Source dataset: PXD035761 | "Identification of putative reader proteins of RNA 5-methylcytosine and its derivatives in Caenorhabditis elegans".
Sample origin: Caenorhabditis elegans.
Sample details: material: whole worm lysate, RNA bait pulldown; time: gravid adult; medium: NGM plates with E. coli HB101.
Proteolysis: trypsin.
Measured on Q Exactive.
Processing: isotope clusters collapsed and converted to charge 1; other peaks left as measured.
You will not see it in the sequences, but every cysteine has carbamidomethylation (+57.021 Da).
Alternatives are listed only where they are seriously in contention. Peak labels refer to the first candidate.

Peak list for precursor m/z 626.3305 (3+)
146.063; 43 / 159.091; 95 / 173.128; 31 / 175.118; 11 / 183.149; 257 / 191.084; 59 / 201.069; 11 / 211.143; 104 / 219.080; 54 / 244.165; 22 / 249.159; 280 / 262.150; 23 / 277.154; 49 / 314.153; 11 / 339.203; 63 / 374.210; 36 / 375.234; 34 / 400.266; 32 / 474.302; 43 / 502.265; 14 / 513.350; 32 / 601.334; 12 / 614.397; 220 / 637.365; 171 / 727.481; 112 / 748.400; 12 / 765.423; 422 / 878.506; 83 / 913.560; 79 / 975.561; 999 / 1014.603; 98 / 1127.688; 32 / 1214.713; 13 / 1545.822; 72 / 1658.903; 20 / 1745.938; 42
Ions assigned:
m/z 614.397: y5
m/z 727.481: y6
m/z 1014.603: y8
m/z 159.091: imm. W
m/z 913.560: y7
m/z 1545.822: y13
m/z 191.084: a2
m/z 219.080: b2
m/z 1745.938: y15
m/z 513.350: y4
m/z 1127.688: y9
m/z 400.266: y3
m/z 244.165: y2
m/z 1658.903: y14
m/z 502.265: internal TWIT
m/z 1214.713: y10
m/z 201.069: b2-H2O
m/z 314.153: b3-H2O
Best candidate: MSLGNCSLTWITIRPK
Match probability: 0.99
Close rivals: none in contention
Formula: C82H137N23O23S2
Precursor mass error: -0.1 ppm
Share of listed intensity explained: 28%
Bond coverage: 12 of 15
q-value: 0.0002
Source protein: Serine/threonine-protein phosphatase Pgam5, mitochondrial (pgam-5, Q09422)
Position in protein: 247-262
Taxon: Caenorhabditis elegans
Observed mass: 1875.970 Da
Stretches of unproven order: G4-C6, P15-K16